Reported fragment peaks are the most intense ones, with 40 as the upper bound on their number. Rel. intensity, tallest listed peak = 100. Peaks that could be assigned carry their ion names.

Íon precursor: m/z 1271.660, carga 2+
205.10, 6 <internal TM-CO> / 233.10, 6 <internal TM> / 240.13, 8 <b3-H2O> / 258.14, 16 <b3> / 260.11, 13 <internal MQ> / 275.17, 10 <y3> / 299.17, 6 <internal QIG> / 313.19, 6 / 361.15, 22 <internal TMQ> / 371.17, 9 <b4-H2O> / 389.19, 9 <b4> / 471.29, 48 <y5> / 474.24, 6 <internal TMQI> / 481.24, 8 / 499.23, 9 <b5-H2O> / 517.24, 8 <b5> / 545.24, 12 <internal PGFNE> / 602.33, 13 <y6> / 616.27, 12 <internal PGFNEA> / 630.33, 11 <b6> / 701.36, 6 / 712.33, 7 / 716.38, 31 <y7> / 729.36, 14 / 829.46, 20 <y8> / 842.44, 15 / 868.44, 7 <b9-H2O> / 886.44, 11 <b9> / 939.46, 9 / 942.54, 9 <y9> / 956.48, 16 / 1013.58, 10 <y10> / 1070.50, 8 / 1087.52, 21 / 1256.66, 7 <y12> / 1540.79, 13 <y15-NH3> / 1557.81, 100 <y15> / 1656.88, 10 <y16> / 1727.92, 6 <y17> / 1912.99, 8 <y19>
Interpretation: GVTMQIGQAVPGFNEALLNMPVGAK [high, 99%]
Modifications: none | Molecular formula: C112H184N30O33S2 | Theoretical neutral mass: 2541.3084 Da | Share of listed intensity explained: 81% | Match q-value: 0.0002 | Observed mass: 2541.305 Da | Residues whose order the peaks leave open: G1-T3, G7-Q8, P11-F13, N14-E15, P21-V22, G23-K25

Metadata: The sample derives from Prevotella intermedia ATCC 25611 = DSM 20706. Sample conditions: strain: ATCC 25611. Enzymatic digestion was performed using trypsin. Note that the instrument was Orbitrap Fusion Lumos.